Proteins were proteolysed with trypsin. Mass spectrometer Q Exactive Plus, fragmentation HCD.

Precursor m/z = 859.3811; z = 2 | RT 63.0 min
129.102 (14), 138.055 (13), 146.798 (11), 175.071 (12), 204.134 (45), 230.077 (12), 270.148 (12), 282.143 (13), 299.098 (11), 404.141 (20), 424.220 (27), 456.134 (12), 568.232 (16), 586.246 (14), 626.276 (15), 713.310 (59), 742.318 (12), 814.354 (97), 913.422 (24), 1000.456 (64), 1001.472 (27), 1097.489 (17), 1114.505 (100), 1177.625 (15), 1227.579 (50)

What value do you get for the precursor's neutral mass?
M = (m/z − 1.00728) × 2 = 1716.748 Da.

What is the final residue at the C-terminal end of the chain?
K, that is, lysine.

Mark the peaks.
129.102	y1-H2O
175.071	b2
204.134	y2
230.077	int(ND)
404.141	b4
424.220	y4
586.246	b6-H2O
626.276	y6
713.310	y7
814.354	y8
913.422	y9
1000.456	y10
1114.505	y11
1227.579	y12

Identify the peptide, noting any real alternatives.
SSNDSLNSVTSSDGYGK - very strong

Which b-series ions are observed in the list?
b2 and b4.

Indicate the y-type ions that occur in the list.
y2, y4, y6, y7, y8, y9, y10, y11 and y12.